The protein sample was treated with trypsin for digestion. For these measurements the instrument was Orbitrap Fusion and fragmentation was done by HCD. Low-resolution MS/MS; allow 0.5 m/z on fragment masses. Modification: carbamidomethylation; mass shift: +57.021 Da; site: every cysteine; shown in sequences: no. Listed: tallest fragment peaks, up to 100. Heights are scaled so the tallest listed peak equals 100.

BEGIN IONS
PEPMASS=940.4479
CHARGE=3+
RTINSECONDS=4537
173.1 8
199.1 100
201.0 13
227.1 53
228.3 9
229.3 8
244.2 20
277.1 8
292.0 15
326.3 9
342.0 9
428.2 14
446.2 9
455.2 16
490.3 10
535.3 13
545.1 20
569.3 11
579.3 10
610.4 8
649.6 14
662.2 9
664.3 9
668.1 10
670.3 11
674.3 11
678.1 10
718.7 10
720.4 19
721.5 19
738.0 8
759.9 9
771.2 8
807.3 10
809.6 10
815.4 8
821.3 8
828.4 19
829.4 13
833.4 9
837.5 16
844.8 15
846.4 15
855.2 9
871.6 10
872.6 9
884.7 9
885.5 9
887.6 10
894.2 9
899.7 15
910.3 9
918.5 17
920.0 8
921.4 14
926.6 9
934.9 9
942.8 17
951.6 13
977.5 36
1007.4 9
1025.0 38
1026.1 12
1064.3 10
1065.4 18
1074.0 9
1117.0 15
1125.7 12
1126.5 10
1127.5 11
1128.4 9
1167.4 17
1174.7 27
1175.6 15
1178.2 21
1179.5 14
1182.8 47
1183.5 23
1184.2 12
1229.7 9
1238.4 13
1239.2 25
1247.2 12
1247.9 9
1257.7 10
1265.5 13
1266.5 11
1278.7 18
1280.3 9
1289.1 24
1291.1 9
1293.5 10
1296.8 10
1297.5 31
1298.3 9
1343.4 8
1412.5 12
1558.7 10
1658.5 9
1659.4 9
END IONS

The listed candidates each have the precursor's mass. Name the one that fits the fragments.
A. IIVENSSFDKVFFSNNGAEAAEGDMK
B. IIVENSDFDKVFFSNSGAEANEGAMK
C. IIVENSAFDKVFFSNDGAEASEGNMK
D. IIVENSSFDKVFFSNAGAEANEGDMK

Choice B (IIVENSDFDKVFFSNSGAEANEGAMK).

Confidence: 99%
Annotation: 199.1 a2; 227.1 b2; 326.3 b3; 455.2 b4; 535.3 y5; 569.3 b5; 720.4 y7; 894.2 y17^2; 918.5 b8; 951.6 y18^2; 977.5 y10; 1025.0 y19^2; 1064.3 y11; 1126.5 y21^2; 1182.8 y22^2; 1247.9 y23^2; 1265.5 y13; 1266.5 y13 13C; 1297.5 y24^2; 1412.5 y14